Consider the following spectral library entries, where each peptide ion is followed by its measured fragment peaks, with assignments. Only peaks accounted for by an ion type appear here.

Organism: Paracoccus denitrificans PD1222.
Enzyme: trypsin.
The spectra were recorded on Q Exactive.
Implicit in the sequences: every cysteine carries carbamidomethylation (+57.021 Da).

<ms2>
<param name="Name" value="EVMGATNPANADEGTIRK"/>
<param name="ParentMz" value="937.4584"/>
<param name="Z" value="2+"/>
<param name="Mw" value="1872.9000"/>
<mz_array>201.123 212.103 229.119 260.107 303.214 342.148 361.153 399.170 417.184 470.210 488.218 571.253 574.368 586.310 589.273 703.306 703.412 818.437 823.401 889.477 928.461 1003.508 1074.566 1154.569 1171.610 1285.648 1386.697 1514.751</mz_array>
<intensity_array>238 54 309 114 55 67 61 149 46 69 63 116 168 105 57 51 296 132 113 69 60 130 57 39 999 254 279 112</intensity_array>
<assignment>"a2+" "internal NP" "b2+" "internal MGA" "y2+" "b3-H2O+" "internal MGAT" "b4-H2O+" "b4+" "b5-H2O+" "b5+" "b6-H2O+" "y5+" "y11++" "b6+" "b7+" "y6+" "y7+" "y16++" "y8+" "precursor-H2O++" "y9+" "y10+" "y11-NH3+" "y11+" "y12+" "y13+" "y15+"</assignment>
</ms2>
Chance of being right: 99%

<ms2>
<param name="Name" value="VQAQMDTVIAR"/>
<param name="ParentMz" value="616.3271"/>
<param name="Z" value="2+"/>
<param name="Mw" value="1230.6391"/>
<mz_array>86.097 101.072 175.119 200.103 200.139 201.124 211.108 228.135 246.157 299.171 557.790 559.357 674.383 805.424 933.484 1004.521</mz_array>
<intensity_array>999 155 240 158 142 106 332 908 126 206 134 208 198 364 267 982</intensity_array>
<assignment>"immonium L/I" "immonium Q" "y1+" "internal QA" "a2+" "internal TV" "b2-NH3+" "b2+" "y2+" "b3+" "y10-H2O++" "y5+" "y6+" "y7+" "y8+" "y9+"</assignment>
</ms2>
Chance of being right: 99%

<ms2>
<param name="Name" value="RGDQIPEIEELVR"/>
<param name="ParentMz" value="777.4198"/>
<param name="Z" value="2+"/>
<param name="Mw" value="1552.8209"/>
<mz_array>157.109 175.119 329.157 387.274 516.317 570.302 768.906 796.396 984.537 1038.524 1167.563 1225.683 1379.727</mz_array>
<intensity_array>129 777 999 220 252 217 889 148 265 171 233 433 144</intensity_array>
<assignment>"y1-H2O+" "y1+" "b3+" "y3+" "y4+" "b5+" "precursor-NH3++" "b7+" "y8+" "b9+" "b10+" "y10+" "b12+"</assignment>
</ms2>
Chance of being right: 99%

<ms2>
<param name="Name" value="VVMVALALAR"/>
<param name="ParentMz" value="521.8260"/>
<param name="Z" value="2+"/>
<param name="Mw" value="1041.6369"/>
<mz_array>86.097 104.054 171.149 175.119 185.128 199.144 203.121 231.116 302.153 330.186 430.276 543.362 614.399 713.467 844.508</mz_array>
<intensity_array>443 214 999 179 39 783 322 141 67 171 148 193 659 374 766</intensity_array>
<assignment>"immonium L/I" "immonium M" "a2+" "y1+" "internal AL" "b2+" "internal VM-CO" "internal VM" "internal MVA" "b3+" "y4+" "y5+" "y6+" "y7+" "y8+"</assignment>
</ms2>
Chance of being right: 99%